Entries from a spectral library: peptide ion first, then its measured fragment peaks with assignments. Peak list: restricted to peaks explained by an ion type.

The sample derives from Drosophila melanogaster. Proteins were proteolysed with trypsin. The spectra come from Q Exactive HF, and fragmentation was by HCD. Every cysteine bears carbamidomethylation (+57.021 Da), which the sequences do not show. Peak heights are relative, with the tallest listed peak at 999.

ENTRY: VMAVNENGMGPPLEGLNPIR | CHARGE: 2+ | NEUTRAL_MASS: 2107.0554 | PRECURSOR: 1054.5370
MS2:
175.119(189) y1
203.122(128) a2
228.133(87) internal-LN
231.117(201) b2
244.093(101) internal-NE
246.091(363) internal-GMG
302.153(380) b3
385.256(282) y3
499.299(161) y4
669.405(304) y6
798.446(126) y7
1008.582(167) y9
1162.662(999) y11
1293.695(198) y12
1350.722(366) y13
1464.760(291) y14
1593.793(134) y15
1689.831(255) y16-H2O
1690.825(294) y16-NH3
1707.842(225) y16
$$$$
Probability: 0.99

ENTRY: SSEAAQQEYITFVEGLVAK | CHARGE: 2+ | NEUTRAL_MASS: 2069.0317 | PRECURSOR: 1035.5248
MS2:
147.113(143) y1
175.072(170) b2
200.103(169) internal-AQ
201.087(187) internal-EA
218.150(280) y2
240.098(170) internal-QE-H2O
257.124(277) internal-QQ
258.107(123) internal-QE
286.103(481) b3-H2O
288.119(193) internal-SEA
304.114(285) b3
317.219(304) y3
357.140(327) b4-H2O
375.151(419) b4
428.178(246) b5-H2O
446.190(352) b5
487.324(456) y5
616.368(533) y6
702.305(140) b7
715.435(357) y7
804.422(117) y14-NH3++
862.506(401) y8
963.553(999) y9
1076.636(643) y10
1239.701(687) y11
1368.743(621) y12
1479.785(253) y13-NH3
1496.798(499) y13
1624.861(245) y14
1695.906(202) y15
$$$$
Probability: 0.99